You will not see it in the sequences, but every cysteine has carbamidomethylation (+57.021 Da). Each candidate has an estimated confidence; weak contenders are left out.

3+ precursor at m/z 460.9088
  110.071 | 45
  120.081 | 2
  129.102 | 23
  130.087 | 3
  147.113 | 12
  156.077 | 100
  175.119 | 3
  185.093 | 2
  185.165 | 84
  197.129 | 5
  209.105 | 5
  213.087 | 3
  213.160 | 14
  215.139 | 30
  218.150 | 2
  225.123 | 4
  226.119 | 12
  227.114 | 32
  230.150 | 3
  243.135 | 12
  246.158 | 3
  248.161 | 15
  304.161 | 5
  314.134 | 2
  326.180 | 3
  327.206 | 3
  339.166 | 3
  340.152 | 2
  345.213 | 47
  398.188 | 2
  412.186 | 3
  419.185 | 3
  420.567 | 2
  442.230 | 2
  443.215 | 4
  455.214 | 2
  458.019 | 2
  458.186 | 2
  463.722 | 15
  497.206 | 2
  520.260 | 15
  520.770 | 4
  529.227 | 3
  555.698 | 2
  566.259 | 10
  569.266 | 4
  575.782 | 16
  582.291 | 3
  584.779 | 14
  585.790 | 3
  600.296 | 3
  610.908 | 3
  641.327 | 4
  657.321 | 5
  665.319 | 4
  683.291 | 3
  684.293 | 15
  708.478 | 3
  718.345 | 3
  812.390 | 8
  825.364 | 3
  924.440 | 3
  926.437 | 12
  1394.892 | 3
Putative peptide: VIELNKDENVAH
Certainty: 99%
Mass error: +0.1 ppm; Cleavages seen: 10 of 11; Measured neutral mass: 1379.705 Da; Residues whose order the peaks leave open: E8-N9
Annotation: {"Imm-H": 110.07, "y1": 156.08, "a2": 185.17, "y2-18": 209.11, "b2": 213.16, "IE-28 internal": 215.14, "IE-18 internal": 225.12, "y2": 227.11, "IE internal": 243.14, "y3": 326.18, "y7-17^2": 398.19, "y8-17^2": 455.21, "DENV internal": 458.19, "y8^2": 463.72, "y9^2": 520.26, "y5": 569.27, "y10-18^2": 575.78, "y10^2": 584.78, "y11^2": 641.33, "y6": 684.29, "y7": 812.39, "y8": 926.44}

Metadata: The sample was obtained from Homo sapiens. These are HCD spectra.